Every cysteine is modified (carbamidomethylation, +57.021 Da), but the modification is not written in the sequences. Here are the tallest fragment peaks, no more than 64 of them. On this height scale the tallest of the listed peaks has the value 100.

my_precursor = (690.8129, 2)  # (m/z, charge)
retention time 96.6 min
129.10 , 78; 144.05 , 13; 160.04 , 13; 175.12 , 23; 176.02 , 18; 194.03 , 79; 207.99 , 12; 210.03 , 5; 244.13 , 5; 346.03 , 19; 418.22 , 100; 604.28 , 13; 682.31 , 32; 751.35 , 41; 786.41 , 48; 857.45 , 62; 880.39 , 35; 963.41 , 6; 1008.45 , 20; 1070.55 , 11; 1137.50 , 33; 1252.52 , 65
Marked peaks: 175.12: y1 +R; 418.22: y3 +GW; 604.28: y5 +AD; 751.35: y6 +F; 880.39: y7 +E; 1008.45: y8 +Q; 1137.50: y9 +E; 1252.52: y10 +D; 244.13: b2 +KD; 963.41: b8; 682.31: p-NH3(2+)
Putative peptide: KDEQEFADGWR
Probability correct: 0.99
Modifications: none; Theoretical neutral mass: 1379.6106 Da; Bonds covered: 8 of 10; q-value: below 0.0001; Protein's organism: Pseudomonas putida; Order not fixed by the main ion series: A7-D8, G9-W10

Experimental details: organism=Pseudomonas putida KT2440. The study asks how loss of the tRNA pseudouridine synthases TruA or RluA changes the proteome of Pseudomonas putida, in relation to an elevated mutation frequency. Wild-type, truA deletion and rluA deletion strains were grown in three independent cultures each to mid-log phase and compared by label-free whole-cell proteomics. The enzyme used for digestion was trypsin. The instrument in this experiment was LTQ Orbitrap XL.